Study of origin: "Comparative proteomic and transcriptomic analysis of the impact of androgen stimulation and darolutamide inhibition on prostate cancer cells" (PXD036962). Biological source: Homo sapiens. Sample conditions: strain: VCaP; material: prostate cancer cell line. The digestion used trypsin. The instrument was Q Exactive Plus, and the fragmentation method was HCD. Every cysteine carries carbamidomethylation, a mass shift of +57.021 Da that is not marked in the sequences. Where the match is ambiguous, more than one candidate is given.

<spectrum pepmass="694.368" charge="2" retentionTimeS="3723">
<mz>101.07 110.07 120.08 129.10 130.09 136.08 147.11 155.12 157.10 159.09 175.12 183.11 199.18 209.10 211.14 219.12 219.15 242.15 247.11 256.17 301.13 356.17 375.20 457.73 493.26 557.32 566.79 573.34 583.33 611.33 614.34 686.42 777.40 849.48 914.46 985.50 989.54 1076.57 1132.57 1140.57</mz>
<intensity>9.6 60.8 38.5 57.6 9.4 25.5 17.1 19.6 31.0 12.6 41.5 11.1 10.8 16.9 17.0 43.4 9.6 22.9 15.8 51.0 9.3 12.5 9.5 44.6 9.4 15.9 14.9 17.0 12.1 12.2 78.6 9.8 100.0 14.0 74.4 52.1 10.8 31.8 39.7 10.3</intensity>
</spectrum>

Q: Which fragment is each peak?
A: 175.12 = y1; 557.32 = y4; 614.34 = y5; 777.40 = y6; 914.46 = y7; 457.73 = y7²⁺; 985.50 = y8; 493.26 = y8²⁺; 1132.57 = y9; 566.79 = y9²⁺; 157.10 = b2; 256.17 = b3; 611.33 = b6; 129.10 = a2; 583.33 = a6; 209.10 = int AH; 301.13 = int HY; 356.17 = int FAH; 110.07 = imm. H; 120.08 = imm. F; 136.08 = imm. Y; 159.09 = imm. W

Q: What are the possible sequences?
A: GVVFAHYGPVWR, 99%

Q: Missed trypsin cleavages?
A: None present.

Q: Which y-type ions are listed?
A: y1, y4, y5, y6, y7, y8 and y9.